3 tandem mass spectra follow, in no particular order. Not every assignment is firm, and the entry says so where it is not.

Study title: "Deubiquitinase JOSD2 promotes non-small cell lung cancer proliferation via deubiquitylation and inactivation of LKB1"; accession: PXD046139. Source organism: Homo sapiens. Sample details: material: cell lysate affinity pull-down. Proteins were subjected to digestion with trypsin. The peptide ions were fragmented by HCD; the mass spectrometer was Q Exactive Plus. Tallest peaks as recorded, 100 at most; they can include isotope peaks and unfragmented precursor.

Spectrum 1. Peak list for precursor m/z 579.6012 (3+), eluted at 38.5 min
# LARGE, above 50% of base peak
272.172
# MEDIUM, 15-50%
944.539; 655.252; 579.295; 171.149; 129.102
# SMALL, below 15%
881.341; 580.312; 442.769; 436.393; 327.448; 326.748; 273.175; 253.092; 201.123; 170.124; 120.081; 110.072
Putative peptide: HN[Deamidated]SWEPEENILDPR (prob. 0.85)
Monoisotopic mass: 1735.7802 Da
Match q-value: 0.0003
Interpreted peaks: 110.072 [immonium H], 253.092 [b2], 272.172 [y2], 273.175 [y2 iso1], 655.252 [b5], 881.341 [b7]

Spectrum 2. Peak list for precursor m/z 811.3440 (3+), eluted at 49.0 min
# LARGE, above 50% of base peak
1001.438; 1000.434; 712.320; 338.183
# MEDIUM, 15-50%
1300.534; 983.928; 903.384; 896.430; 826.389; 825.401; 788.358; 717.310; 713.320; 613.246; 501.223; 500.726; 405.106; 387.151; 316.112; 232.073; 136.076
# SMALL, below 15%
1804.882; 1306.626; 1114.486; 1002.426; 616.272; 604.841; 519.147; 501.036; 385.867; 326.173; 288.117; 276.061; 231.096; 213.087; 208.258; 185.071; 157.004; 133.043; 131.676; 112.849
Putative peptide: WM[Oxidation]APEVIAC[Carbamidomethyl]DENPDATYDYR (prob. 0.85)
Monoisotopic mass: 2431.0097 Da
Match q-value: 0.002
Interpreted peaks: 133.043 [immonium C(cam)], 136.076 [immonium Y], 213.087 [int(PD)], 232.073 [int(AC[Carbamidomethyl])], 288.117 [int(DAT)], 316.112 [b2-H2O], 326.173 [int(PEV)], 338.183 [y2], 387.151 [b3-H2O], 405.106 [int(C[Carbamidomethyl]DE)], 500.726 [y8²⁺], 501.223 [y8²⁺ iso1], 519.147 [int(C[Carbamidomethyl]DEN)], 613.246 [b5-H2O], 616.272 [y4], 712.320 [b6-H2O], 713.320 [b6-H2O iso1], 717.310 [y5], 788.358 [y6], 825.401 [b7-H2O], 896.430 [b8-H2O], 903.384 [y7], 1000.434 [y8], 1001.438 [y8 iso1], 1114.486 [y9], 1300.534 [b11-H2O]

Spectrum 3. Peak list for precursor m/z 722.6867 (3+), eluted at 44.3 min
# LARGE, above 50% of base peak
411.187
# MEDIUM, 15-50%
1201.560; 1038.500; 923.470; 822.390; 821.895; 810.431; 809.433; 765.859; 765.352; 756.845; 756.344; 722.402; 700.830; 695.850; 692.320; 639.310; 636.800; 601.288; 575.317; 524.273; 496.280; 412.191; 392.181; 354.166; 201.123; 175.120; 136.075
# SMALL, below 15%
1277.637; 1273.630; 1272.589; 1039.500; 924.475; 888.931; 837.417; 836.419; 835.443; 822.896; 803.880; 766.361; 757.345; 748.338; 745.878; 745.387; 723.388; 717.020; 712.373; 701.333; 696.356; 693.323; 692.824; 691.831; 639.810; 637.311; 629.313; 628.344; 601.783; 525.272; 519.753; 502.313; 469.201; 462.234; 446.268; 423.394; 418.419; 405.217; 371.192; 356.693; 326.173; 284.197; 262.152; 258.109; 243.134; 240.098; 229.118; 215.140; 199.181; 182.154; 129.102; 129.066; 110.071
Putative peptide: [Glu->pyro-Glu]-EELGLIEQAYDNPHEALSR (prob. 0.75)
Interpreted peaks: 110.071 [immonium H], 136.075 [immonium Y], 175.120 [y1], 201.123 [int(LS)], 215.140 [int(EL-CO)], 240.098 [int(EQ-H2O)], 243.134 [int(EL)], 258.109 [int(EQ)], 262.152 [y2], 284.197 [int(LGL)], 326.173 [a3], 354.166 [b3], 356.693 [y6²⁺], 371.192 [int(IEQ)], 405.217 [y7²⁺], 411.187 [b4], 412.191 [b4 iso1], 446.268 [y4], 462.234 [y8²⁺], 496.280 [a5], 519.753 [y9²⁺], 524.273 [b5], 525.272 [b5 iso1], 575.317 [y5], 601.288 [y10²⁺], 636.800 [y11²⁺], 691.831 [y12-H2O²⁺], 692.320 [y12-NH3²⁺], 692.824 [y12-NH3²⁺ iso1], 693.323 [y12-NH3²⁺ iso2], 700.830 [y12²⁺], 701.333 [y12²⁺ iso1], 712.373 [y6], 717.020 [precursor-NH3³⁺], 756.344 [y13-H2O²⁺], 756.845 [y13-H2O²⁺ iso1], 757.345 [y13-H2O²⁺ iso2], 765.352 [y13²⁺], 765.859 [y13²⁺ iso1], 766.361 [y13²⁺ iso2], 809.433 [y7], 810.431 [y7 iso1], 821.895 [y14²⁺], 822.390 [y14²⁺ iso1], 822.896 [y14²⁺ iso2], 923.470 [y8], 924.475 [y8 iso1], 1038.500 [y9], 1039.500 [y9 iso1], 1201.560 [y10], 1272.589 [y11]